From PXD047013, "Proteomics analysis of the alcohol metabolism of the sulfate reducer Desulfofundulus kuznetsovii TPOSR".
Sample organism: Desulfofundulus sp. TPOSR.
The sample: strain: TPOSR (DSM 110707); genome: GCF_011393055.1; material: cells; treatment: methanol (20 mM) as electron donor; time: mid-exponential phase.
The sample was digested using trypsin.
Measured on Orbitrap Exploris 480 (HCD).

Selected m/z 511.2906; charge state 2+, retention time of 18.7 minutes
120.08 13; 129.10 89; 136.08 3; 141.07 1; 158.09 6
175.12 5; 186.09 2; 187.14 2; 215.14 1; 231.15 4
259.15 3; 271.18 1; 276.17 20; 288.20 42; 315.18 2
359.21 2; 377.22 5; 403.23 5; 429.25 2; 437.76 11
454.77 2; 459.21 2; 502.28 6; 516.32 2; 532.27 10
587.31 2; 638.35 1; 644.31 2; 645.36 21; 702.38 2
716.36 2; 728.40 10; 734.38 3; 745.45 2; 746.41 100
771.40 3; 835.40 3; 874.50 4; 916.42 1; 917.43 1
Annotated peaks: y(1)+ (175.12); y(2)+ (288.20); y(3)+ (403.23); y(4)+ (532.27); y(5)+ (645.36); y(6)+ (746.41); y(7)+ (874.50); y(7)++ (437.76); b(2)+ (276.17); b(3)+ (377.22); b(6)+ (734.38); y(1)-NH3+ (158.09); y(2)-NH3+ (271.18); y(6)-H2O+ (728.40); y(7)-NH3++ (429.25); b(2)-NH3+ (259.15); b(3)-H2O+ (359.21); b(6)-H2O+ (716.36); p-H2O++ (502.28); int(TI-CO) (187.14); int(TI) (215.14); int(TIED) (459.21); imm F (120.08)
Peptide candidates: {"FKTIEDLR": "near certain"}
Modified residues: none; Theoretical neutral mass: 1020.5604 Da; Bonds covered: 7 of 7; Measured neutral mass: 1020.567 Da; Residues whose order the peaks leave open: none